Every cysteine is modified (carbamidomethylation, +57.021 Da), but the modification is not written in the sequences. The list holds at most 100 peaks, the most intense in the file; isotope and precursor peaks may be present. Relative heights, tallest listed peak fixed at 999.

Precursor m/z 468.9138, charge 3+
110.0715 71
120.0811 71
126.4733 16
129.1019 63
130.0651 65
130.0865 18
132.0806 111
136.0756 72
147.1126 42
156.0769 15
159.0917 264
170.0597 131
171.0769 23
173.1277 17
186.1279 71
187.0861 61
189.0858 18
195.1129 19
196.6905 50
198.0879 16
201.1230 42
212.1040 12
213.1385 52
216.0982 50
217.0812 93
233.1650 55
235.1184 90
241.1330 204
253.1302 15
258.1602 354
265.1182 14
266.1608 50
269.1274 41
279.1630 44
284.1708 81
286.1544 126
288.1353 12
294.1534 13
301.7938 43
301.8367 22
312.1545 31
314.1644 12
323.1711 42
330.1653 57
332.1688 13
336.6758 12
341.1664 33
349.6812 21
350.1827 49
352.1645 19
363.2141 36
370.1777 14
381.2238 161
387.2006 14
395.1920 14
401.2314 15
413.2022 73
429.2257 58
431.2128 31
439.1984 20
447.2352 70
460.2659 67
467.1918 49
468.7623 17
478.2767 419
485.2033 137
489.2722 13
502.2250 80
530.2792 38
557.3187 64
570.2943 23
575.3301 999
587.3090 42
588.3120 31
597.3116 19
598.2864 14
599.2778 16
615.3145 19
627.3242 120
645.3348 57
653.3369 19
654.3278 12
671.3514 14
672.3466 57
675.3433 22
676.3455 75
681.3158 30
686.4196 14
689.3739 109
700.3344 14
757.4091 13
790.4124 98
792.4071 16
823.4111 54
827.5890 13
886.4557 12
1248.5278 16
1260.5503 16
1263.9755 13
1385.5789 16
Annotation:
- 147.1126: y1
- 284.1708: y2
- 381.2238: y3
- 478.2767: y4
- 575.3301: y5
- 689.3739: y6
- 790.4124: y7
- 286.1544: b2
- 387.2006: b3
- 502.2250: b4
- 615.3145: b5
- 129.1019: y1-H2O
- 130.0865: y1-NH3
- 266.1608: y2-H2O
- 363.2141: y3-H2O
- 460.2659: y4-H2O
- 672.3466: y6-NH3
- 336.6758: y6-NH3++
- 258.1602: a2
- 173.1277: VT-CO internal
- 189.0858: TD-CO internal
- 195.1129: PP internal
- 198.0879: TN-H2O internal
- 201.1230: VT internal
- 212.1040: NP internal
- 216.0982: TN internal
- 217.0812: TD internal
- 235.1184: PH internal
- 312.1545: TDL-H2O internal
- 330.1653: TDL internal
- 332.1688: PPH internal
- 429.2257: PPPH internal
- 431.2128: TDLT internal
- 110.0715: H immonium
- 159.0917: W immonium
Sequences that fit:
  WVTDLTNPPPHK (99%)
Modified residues: none
Calculated mass: 1403.7197 Da
Error: -0.1 ppm
Matched intensity: 59%
Bond coverage: 10 of 11
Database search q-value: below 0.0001
From protein: ER membrane protein complex subunit 4 (SMACR_07170, A0A8S8ZTP7)
Residues: 29-40
Taxon: Sordaria macrospora
Residues whose order the peaks leave open: W1-V2

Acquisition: Organism: Sordaria macrospora. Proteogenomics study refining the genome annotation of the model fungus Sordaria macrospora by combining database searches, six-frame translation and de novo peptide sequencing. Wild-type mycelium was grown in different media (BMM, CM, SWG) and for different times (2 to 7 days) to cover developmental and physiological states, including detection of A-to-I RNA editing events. Conditions of this sample: strain: R19027 (wild type); genotype: wild type; genome: PRJNA391581; material: mycelium; time: 7 days; medium: BMM liquid medium; method: trypsin digestion, pH 8. Protein digestion was performed with trypsin.